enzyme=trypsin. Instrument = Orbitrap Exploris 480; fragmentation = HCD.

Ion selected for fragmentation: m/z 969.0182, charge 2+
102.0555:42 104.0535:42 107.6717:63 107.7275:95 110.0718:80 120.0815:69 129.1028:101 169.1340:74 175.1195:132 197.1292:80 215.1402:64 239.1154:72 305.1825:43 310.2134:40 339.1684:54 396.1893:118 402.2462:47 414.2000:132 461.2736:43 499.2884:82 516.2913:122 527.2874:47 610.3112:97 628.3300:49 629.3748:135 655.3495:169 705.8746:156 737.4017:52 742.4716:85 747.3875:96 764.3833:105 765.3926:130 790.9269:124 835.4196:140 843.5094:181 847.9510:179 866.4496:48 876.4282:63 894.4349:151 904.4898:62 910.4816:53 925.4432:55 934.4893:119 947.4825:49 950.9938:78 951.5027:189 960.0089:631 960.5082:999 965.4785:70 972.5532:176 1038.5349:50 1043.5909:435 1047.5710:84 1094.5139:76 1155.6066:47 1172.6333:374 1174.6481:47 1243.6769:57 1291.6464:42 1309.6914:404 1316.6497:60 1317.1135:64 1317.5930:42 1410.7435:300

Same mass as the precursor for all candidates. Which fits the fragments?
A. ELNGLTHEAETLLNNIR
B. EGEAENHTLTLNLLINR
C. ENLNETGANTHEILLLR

Answer A: ELNGLTHEAETLLNNIR.

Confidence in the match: 99%
Fragment assignments:
mz,ion
102.0555,a1
110.0718,immonium H
175.1195,y1
215.1402,a2
339.1684,b3-H2O
396.1893,b4-H2O
402.2462,y3
414.2000,b4
499.2884,a5
516.2913,y4
527.2874,b5
628.3300,b6
629.3748,y5
655.3495,y11++
705.8746,y12++
737.4017,a7
747.3875,b7-H2O
765.3926,b7
790.9269,y14++
843.5094,y7
847.9510,y15++
876.4282,b8-H2O
894.4349,b8
904.4898,y16++
960.0089,parent-H2O++
960.5082,parent-NH3++
965.4785,b9
972.5532,y8
1043.5909,y9
1094.5139,b10
1155.6066,y10-NH3
1172.6333,y10
1309.6914,y11
1410.7435,y12
Likely co-fragmented peptide: THTNGVLSDIGGFGGLFKPDTAGMEEPVLVASTDGVGTK (4+), giving b2 239.1154, y3 305.1825, y5 461.2736, y8 764.3833, y9 835.4196, b9 925.4432, y10 934.4893, y11 1047.5710